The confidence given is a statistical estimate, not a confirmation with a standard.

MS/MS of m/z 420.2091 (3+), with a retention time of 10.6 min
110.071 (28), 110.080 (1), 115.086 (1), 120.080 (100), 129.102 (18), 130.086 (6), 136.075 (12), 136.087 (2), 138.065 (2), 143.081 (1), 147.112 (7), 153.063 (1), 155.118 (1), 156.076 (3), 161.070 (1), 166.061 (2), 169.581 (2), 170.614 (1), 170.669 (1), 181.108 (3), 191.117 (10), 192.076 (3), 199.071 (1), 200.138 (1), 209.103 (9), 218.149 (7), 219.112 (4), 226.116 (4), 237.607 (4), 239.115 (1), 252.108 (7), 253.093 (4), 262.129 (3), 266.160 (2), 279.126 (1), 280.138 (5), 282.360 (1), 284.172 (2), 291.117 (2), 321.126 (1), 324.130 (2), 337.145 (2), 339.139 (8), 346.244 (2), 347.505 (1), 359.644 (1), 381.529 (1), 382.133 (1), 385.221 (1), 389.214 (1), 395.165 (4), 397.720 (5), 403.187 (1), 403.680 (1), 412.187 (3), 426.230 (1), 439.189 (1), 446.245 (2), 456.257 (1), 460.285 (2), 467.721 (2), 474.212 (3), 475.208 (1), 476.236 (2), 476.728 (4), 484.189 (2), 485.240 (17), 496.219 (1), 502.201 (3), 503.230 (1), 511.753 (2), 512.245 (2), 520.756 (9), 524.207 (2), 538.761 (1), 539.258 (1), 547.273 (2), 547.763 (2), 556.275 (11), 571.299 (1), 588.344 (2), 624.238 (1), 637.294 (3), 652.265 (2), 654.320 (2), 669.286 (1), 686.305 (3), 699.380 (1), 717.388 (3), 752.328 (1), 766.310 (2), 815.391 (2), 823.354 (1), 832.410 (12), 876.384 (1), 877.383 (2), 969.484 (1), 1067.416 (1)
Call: FAAHDEQNKAK [high, 99%]
PTMs: none
Calculated mass: 1257.6102 Da
Explained intensity: 68%
Backbone bonds with an ion: 10 of 10
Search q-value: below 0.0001
Neutral mass: 1257.605 Da
Residues whose order the peaks leave open: none
Annotation: 147.112 [y1]; 218.149 [y2]; 346.244 [y3]; 460.285 [y4]; 588.344 [y5]; 717.388 [y6]; 832.410 [y7]; 969.484 [y8]; 485.240 [y8++]; 520.756 [y9++]; 347.505 [y9+++]; 556.275 [y10++]; 219.112 [b2]; 129.102 [y1-H2O]; 130.086 [y1-NH3]; 200.138 [y2-H2O]; 699.380 [y6-H2O]; 815.391 [y7-NH3]; 476.236 [y8-H2O++]; 476.728 [y8-NH3++]; 511.753 [y9-H2O++]; 547.273 [y10-H2O++]; 191.117 [a2]; 115.086 [internal-AA-CO]; 143.081 [internal-AA]; 181.108 [internal-AH-CO]; 209.103 [internal-AH]; 253.093 [internal-HD]; 280.138 [internal-AAH]; 324.130 [internal-AHD]; 382.133 [internal-HDE]; 395.165 [internal-AAHD]; 110.071 [imm. H]; 120.080 [imm. F]

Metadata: The protein sample was treated with trypsin for digestion. Fragmentation: HCD; instrument: Orbitrap Exploris 480.